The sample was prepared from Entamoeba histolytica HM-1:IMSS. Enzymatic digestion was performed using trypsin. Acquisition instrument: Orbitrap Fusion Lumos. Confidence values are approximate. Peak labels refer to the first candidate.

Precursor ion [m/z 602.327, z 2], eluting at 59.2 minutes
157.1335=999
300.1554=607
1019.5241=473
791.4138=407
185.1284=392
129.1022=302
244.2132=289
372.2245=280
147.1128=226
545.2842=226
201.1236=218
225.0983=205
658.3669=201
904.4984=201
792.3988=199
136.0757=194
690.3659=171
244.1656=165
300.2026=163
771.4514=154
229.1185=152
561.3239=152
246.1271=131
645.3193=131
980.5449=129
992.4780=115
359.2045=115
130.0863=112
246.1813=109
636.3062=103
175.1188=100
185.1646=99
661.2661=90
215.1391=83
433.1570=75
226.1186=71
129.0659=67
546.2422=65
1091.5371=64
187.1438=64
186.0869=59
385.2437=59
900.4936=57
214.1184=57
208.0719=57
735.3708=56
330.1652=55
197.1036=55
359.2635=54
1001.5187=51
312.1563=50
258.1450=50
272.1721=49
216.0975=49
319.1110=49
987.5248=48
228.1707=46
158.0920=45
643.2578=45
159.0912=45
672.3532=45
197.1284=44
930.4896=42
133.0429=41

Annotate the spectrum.
y1 (147.1128); y2 (246.1813); y3 (359.2635); y5 (561.3239); y6 (690.3659); y7 (791.4138); y8 (904.4984); y9 (1019.5241); b2 (185.1284); b3 (300.1554); y1-H2O (129.1022); y1-NH3 (130.0863); y2-H2O (228.1707); y6-H2O (672.3532); y9-H2O (1001.5187); a2 (157.1335); internal LT-CO (187.1438); internal LT-H2O (197.1284); internal LD-CO (201.1236); internal LT (215.1391); internal LD (229.1185); internal DLT-H2O (312.1563); internal DLT (330.1652); internal TESD (433.1570)

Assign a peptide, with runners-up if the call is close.
  ALDLTESDIVK - 99%

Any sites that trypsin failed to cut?
Missed cleavages: none.

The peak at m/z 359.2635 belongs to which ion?
The signal at m/z 359.2635 corresponds to y3, namely the last 3 residues (IVK), charge 1+.

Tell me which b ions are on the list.
b2 and b3.